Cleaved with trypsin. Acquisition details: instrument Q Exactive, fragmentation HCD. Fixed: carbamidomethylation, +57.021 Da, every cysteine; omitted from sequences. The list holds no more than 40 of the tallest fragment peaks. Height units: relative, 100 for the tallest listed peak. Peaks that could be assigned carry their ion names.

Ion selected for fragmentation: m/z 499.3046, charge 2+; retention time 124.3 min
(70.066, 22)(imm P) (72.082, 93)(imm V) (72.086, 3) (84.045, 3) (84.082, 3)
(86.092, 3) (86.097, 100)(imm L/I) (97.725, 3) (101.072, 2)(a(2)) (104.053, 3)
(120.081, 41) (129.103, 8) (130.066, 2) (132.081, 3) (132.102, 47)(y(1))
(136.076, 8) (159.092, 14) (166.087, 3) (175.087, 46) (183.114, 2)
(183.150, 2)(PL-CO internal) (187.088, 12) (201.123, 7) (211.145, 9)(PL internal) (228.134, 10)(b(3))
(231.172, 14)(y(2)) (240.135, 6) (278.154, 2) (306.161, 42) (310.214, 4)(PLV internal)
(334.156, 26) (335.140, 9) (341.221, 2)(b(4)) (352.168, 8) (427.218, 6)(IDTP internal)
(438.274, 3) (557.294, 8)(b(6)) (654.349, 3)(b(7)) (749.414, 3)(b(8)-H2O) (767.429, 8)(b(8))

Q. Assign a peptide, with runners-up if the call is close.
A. AGVIDTPLVI
Posterior probability: 0.99

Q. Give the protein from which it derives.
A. Myosin motor domain-containing protein (NEMVEDRAFT_v1g4553, A7RUF9), residues 150 to 159.

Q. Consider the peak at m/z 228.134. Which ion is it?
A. The peak at m/z 228.134 is b(3): the first 3 residues (AGV), charge 1+.

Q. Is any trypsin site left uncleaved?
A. It has none.

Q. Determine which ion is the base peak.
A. m/z 86.097: imm L/I, the immonium ion of leucine or isoleucine.